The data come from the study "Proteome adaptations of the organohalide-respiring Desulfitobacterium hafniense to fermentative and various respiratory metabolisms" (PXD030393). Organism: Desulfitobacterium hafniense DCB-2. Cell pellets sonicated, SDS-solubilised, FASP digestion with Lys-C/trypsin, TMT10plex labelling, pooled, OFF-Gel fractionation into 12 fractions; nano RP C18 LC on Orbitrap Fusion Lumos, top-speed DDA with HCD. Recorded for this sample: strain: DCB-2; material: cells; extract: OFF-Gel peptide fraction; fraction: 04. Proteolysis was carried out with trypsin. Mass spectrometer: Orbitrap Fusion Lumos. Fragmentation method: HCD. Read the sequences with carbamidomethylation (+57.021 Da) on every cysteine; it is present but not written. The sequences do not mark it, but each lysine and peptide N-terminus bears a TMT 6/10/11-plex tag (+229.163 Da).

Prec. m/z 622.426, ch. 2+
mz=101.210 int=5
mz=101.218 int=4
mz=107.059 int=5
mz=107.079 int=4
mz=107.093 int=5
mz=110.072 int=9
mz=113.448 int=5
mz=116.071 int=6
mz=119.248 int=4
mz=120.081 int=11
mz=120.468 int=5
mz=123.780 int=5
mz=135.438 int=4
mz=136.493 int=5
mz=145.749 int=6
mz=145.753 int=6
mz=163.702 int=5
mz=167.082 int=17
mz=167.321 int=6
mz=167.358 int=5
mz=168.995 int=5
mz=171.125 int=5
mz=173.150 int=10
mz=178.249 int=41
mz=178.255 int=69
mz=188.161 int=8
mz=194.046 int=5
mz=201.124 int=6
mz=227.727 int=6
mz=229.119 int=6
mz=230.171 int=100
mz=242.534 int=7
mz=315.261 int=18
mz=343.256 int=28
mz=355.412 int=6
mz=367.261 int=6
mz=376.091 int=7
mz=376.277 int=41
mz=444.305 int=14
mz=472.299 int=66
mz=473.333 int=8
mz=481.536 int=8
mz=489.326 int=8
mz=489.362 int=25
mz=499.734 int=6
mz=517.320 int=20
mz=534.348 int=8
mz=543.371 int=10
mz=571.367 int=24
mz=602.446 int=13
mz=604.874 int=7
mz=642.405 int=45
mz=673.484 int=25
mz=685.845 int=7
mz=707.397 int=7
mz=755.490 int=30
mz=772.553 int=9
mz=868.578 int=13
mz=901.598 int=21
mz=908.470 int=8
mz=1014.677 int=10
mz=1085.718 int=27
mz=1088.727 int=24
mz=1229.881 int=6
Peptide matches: {"IEVALLK": "99%"}
PTMs: only the fixed ones
Matched intensity: 52%
Bond coverage: 6 of 6
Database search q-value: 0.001
From protein: Putative RNA methylase (Dhaf_3242, B8G1K8)
Taxon: Desulfitobacterium hafniense
Residues the ladder does not order: none
Assignments: 201.124 is internal-EV-CO, 229.119 is internal-EV, 230.171 is intact tag, 315.261 is a1, 343.256 is b1, 376.277 is y1, 444.305 is a2, 472.299 is b2, 489.362 is y2, 543.371 is a3, 571.367 is b3, 602.446 is y3, 642.405 is b4, 673.484 is y4, 755.490 is b5, 772.553 is y5, 868.578 is b6, 901.598 is y6